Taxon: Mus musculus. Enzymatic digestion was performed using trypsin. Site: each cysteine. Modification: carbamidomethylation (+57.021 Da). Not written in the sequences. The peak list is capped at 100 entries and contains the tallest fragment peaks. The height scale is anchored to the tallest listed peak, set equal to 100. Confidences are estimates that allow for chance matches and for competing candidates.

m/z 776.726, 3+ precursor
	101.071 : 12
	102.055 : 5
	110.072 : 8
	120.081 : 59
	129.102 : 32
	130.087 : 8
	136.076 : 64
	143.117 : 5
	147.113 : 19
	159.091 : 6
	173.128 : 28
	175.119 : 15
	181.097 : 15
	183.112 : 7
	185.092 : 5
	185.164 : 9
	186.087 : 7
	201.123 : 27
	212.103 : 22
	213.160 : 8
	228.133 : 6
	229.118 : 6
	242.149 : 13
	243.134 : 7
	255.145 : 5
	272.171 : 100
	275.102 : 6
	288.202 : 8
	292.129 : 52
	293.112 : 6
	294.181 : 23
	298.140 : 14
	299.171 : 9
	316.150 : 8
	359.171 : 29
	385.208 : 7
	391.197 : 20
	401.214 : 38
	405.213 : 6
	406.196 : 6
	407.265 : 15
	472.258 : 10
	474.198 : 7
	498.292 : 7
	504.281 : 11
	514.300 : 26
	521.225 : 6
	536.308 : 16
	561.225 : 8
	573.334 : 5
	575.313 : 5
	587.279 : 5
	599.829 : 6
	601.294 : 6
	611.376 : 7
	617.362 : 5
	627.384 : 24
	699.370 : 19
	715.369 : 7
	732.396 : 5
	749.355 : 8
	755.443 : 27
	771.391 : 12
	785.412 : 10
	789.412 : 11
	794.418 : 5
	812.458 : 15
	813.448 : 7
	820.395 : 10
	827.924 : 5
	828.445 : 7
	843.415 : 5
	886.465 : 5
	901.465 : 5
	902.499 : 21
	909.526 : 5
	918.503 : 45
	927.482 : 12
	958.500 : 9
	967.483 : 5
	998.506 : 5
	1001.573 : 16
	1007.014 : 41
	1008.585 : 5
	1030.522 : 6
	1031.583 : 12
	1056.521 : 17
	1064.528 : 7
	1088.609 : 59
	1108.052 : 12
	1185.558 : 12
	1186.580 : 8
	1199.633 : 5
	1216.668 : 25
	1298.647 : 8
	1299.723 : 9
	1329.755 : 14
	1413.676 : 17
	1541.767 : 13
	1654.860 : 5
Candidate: ISDPNFIKDLEEDLYELFK
Est. probability: 0.99
Could also be: none found
Mods: none | Formula: C108H162N22O35 | Calculated mass: 2327.1573 Da | Backbone bonds with an ion: 17 of 18 | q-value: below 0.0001 | Source protein: Phosphatidylinositol 4-kinase type 2-alpha (Pi4k2a, Q2TBE6) | Location: 388-406 | Protein's organism: Mus musculus | Precursor neutral mass: 2327.156 Da | Residues the ladder does not order: P4-N5
Assignments: y1 at 147.113; y2 at 294.181; y3 at 407.265; y4 at 536.308; y5 at 699.370; y6 at 812.458; y7 at 927.482; y8 at 1056.521; y9 at 1185.558; y10 at 1298.647; y11 at 1413.676; y12 at 1541.767; y12 2+ at 771.391; y13 at 1654.860; y13 2+ at 827.924; y14 2+ at 901.465; y16 2+ at 1007.014; y17 2+ at 1064.528; y18 2+ at 1108.052; b2 at 201.123; b3 at 316.150; b9 at 1030.522; y1-H2O at 129.102; y1-NH3 at 130.087; y16-NH3 2+ at 998.506; b2-H2O at 183.112; b3-H2O at 298.140; a2 at 173.128; internal-PNF at 359.171; internal-LYE at 406.196; internal-PNFI at 472.258; internal-DPNF at 474.198; internal-EDLY at 521.225; imm(E) at 102.055; imm(F) at 120.081; imm(Y) at 136.076
Looks chimeric with: YQVLLDGLVLQGLYQLLEPR, charge 3, m/z 777.44; its peaks: y1 at 175.119; y2 at 272.171; b2 at 292.129; b3 at 391.197; y3 at 401.214; b4 at 504.281; y4 at 514.300; b5 at 617.362; y5 at 627.384; b6 at 732.396; y6 at 755.443; b7 at 789.412; b8 at 902.499; y7 at 918.503; b9 at 1001.573; y8 at 1031.583; y9 at 1088.609; y10 at 1216.668; b12 at 1299.723; y11 at 1329.755